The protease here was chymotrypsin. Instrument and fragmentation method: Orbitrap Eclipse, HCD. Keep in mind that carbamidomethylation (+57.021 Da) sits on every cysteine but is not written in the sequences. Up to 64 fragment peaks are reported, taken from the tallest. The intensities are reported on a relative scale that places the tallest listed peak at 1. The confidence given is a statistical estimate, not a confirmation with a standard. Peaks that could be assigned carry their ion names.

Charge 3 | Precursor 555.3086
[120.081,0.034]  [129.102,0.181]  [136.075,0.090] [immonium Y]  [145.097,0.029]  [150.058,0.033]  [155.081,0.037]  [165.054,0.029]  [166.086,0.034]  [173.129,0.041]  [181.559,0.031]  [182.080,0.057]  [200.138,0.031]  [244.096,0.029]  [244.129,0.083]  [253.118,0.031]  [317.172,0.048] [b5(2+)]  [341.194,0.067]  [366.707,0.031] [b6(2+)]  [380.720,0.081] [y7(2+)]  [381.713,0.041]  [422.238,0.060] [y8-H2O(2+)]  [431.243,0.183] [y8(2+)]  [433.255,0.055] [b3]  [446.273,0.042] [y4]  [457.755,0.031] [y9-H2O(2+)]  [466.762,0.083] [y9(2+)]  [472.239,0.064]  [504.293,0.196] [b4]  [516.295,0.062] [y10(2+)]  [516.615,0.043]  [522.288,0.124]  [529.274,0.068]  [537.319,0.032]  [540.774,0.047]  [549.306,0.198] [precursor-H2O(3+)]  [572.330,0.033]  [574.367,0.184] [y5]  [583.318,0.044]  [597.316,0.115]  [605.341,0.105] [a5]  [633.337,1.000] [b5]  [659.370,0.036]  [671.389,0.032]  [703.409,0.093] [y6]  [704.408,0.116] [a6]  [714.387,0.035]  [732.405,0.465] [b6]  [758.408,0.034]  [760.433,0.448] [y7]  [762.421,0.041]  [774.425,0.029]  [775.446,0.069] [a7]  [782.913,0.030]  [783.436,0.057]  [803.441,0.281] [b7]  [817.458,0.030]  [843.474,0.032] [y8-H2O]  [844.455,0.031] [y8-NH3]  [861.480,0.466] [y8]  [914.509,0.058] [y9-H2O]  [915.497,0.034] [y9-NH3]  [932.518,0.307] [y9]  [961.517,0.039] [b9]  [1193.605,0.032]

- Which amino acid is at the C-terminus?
  V = valine.

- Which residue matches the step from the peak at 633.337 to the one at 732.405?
  For a gap of 99.068, the match is valine (V), with residue mass 99.068.

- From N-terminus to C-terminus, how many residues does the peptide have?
  The peptide has 15 residues.

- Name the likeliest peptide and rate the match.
  RYLAEVATGEKRATV
Probability correct: 0.99
Alternative assignments: nothing close

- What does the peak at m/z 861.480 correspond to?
  The m/z 861.480 peak is y8, meaning the last 8 residues (TGEKRATV), charge 1+.

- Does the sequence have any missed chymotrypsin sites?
  Total missed: 2 (after Y2 and L3).

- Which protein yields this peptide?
  14-3-3 protein gamma (YWHAG, P61981), residues 132 to 146.

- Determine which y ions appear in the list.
  y4, y5, y6, y7, y8, y9 and y10.